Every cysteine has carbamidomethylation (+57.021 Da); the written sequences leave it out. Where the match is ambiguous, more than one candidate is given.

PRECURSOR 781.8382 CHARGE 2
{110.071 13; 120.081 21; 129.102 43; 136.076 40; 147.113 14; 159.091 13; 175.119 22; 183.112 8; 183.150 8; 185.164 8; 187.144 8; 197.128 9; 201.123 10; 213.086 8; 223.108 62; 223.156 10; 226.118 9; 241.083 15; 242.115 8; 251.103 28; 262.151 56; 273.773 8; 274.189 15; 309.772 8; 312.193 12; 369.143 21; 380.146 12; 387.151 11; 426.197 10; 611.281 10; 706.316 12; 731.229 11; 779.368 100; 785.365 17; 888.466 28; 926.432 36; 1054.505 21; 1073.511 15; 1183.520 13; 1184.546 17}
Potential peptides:
  SYEEQFPAFSDSR - confident, 99%
Chemical formula: C69H95N17O25
Mass error: -4.3 ppm
Explained intensity: 56%
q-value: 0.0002
From protein: Alpha-SNAP (RRG08_042643, A0AAE0XQI0)
Organism: Elysia crispata
Fragment annotation: 175.119 y1; 262.151 y2; 611.281 y5; 779.368 y7; 926.432 y8; 1054.505 y9; 251.103 b2; 380.146 b3; 223.108 a2; 369.143 internal-EEQ-H2O; 387.151 internal-EEQ; 120.081 immonium F; 136.076 immonium Y

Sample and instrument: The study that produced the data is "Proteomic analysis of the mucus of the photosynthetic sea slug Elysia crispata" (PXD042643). Sample from Elysia crispata. The study characterises the protein composition of mucus secreted by the photosynthetic sea slug Elysia crispata. Mucus was collected from laboratory-reared adults as three pooled samples (seven animals each) to assess sampling reproducibility and annotate mucus protein functions. Sample details: material: mucus; time: adult. enzyme=trypsin. Acquisition details: instrument Q Exactive, fragmentation HCD.